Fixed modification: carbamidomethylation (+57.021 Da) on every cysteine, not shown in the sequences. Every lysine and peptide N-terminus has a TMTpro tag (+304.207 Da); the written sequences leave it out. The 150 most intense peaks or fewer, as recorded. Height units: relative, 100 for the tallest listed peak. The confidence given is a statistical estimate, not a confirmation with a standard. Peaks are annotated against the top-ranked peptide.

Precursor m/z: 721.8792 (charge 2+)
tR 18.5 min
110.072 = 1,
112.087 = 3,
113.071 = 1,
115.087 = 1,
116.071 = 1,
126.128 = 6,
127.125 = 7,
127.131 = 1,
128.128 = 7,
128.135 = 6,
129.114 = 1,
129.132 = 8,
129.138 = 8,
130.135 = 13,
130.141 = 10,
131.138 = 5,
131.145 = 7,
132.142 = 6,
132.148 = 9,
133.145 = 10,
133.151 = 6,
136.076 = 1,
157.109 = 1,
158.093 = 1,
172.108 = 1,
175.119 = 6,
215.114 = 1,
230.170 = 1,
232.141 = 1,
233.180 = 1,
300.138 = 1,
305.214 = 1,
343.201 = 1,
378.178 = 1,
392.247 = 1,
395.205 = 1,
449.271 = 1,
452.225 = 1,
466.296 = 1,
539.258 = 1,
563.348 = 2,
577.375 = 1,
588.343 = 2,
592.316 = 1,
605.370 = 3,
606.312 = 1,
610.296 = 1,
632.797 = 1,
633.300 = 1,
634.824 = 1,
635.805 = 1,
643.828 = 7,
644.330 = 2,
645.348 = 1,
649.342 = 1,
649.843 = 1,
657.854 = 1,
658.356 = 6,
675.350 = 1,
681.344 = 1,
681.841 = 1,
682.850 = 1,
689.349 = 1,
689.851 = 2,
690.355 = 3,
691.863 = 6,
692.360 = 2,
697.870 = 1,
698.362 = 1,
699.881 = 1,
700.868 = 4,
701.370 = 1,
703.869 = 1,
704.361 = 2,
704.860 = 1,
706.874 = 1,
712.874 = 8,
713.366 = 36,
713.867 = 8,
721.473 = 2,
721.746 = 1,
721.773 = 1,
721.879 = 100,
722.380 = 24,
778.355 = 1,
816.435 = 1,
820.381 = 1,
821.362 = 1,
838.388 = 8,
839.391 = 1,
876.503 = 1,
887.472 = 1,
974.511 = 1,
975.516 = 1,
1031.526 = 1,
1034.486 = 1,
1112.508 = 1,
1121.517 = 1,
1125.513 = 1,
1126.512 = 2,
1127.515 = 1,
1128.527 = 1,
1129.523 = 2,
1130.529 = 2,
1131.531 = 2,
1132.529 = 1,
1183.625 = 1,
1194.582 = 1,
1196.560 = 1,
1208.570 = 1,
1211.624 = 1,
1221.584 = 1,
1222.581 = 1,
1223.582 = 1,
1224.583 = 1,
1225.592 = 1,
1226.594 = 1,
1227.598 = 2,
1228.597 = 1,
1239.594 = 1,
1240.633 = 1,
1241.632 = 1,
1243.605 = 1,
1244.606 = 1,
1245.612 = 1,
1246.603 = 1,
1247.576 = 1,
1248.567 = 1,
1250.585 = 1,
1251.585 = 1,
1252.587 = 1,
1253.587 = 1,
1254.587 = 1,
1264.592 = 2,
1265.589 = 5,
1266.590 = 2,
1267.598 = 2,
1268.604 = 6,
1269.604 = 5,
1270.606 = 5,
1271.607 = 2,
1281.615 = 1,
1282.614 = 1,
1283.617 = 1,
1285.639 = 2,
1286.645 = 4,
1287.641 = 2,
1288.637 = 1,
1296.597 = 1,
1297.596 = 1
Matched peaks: 175.119: y1 +R; 232.141: y2 +G; 395.205: y3 +Y; 452.225: y4 +G; 539.258: y5 +S; 610.296: y6 +A; 838.388: y8 +PM; 392.247: b1 +S; 449.271: b2 +G; 605.370: b3 +R; 1211.624: b9; 606.312: b9²⁺; 634.824: b10²⁺ +G; 157.109: y1-H2O; 158.093: y1-NH3; 215.114: y2-NH3; 378.178: y3-NH3; 820.381: y8-H2O; 821.362: y8-NH3; 1034.486: y10-NH3; 588.343: b3-NH3; 816.435: b5-NH3; 887.472: b6-NH3; 974.511: b7-NH3; 1031.526: b8-NH3; 1194.582: b9-NH3; 577.375: a3; 1183.625: a9; 712.874: prec-H2O²⁺; 713.366: prec-NH3²⁺; 721.879: prec²⁺; 300.138: int(PMA); 112.087: immonium R-NH3; 129.114: immonium R; 136.076: immonium Y; 305.214: whole tag; 126.128: tag reporter; 127.125: tag reporter; 127.131: tag reporter; 128.128: tag reporter; 128.135: tag reporter; 129.132: tag reporter; 129.138: tag reporter; 130.135: tag reporter; 130.141: tag reporter; 131.138: tag reporter; 131.145: tag reporter; 132.142: tag reporter; 132.148: tag reporter; 133.145: tag reporter; 133.151: tag reporter; 713.867: prec-NH3²⁺ 13C; 722.380: prec²⁺ 13C; 839.391: y8 13C; 975.516: b7-NH3 13C
Rank 1: SGRPMASGYGR
Certainty: 0.99
Mods: only the fixed ones | Formula: C54[13C]7H100N18[15N]2O18S | Error: +1.2 ppm | Intensity explained: 71% | Backbone bonds with an ion: 9 of 10 | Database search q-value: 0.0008 | Source protein: A-kinase anchor protein 8-like (AKAP8L, Q9ULX6) | Residues whose order the peaks leave open: P4-M5

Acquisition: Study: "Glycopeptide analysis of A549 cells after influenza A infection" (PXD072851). Digestion was done with trypsin. Method used for fragmentation: HCD.